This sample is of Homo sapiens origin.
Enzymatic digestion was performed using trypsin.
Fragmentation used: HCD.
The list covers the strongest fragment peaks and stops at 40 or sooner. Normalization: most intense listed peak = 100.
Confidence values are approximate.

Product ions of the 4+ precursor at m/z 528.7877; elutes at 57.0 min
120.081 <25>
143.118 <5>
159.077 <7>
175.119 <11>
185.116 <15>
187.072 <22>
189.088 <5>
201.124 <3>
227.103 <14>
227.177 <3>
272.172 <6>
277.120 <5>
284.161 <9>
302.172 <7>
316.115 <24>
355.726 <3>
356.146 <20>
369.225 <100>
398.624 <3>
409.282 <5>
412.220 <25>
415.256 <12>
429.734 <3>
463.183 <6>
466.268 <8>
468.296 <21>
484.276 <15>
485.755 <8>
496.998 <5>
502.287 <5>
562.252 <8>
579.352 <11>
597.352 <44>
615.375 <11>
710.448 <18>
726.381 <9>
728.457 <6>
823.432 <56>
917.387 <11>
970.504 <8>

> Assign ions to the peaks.
y1	175.119
y2	272.172
y3	369.225
y3++	185.116
y4	468.296
y6	726.381
y7	823.432
y7++	412.220
y8	970.504
y8++	485.755
b2	189.088
b3	302.172
b4	415.256
b6	615.375
b7	728.457
b3-H2O	284.161
b7-H2O	710.448
int GE-CO	159.077
int GE	187.072
int SL	201.124
int PE	227.103
int LI	227.177
int EF	277.120
int GEE	316.115
int PEE	356.146
int GEEF	463.183
imm(F)	120.081

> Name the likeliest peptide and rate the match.
TSLILSLVGEEFPEEVPPR
Confidence: very strong, 98%

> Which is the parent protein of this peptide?
Mitochondrial Rho GTPase 2 (RHOT2, Q8IXI1), residues 18 to 36.